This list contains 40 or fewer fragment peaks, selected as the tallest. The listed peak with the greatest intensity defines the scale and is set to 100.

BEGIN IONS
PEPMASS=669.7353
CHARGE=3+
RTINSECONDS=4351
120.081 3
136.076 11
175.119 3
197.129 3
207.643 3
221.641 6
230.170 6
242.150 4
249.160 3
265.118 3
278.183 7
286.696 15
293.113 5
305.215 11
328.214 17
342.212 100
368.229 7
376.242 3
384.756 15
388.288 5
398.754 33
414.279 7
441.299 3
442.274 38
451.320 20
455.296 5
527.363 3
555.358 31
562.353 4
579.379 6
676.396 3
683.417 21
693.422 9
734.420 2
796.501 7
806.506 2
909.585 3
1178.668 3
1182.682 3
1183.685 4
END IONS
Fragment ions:
y1 +K(tmtpro)	451.320
y2 +Q	579.379
y3 +N	693.422
y4 +I	806.506
b1 +(tmtpro)-H	442.274
b1 2+	221.641
b2 +L	555.358
b2 2+	278.183
b3 +Q	683.417
b3 2+	342.212
b4 +I	796.501
b4 2+	398.754
b5 +I	909.585
b5 2+	455.296
y2-NH3	562.353
y3-NH3	676.396
b7-H2O	1183.685
a1	414.279
a2	527.363
internal LQ	242.150
internal YE-CO	265.118
internal YE	293.113
imm Y	136.076
intact tag	305.215
Candidate: (tmtpro)-HLQIIYEINQK(tmtpro), probability 0.99
Monoisotopic mass: 2006.1810 Da
Mass error: +1.5 ppm
Explained intensity: 79%
Bonds covered: 9 of 10
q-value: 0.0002
Protein's organism: Rattus norvegicus

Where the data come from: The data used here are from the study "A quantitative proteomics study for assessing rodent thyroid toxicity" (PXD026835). Sample from Rattus norvegicus. Experimental condition: strain: Wistar (RjHan:WI), male; material: liver; fraction: 1. enzyme=trypsin. The measurements used Q Exactive HF as the mass spectrometer and HCD for fragmentation.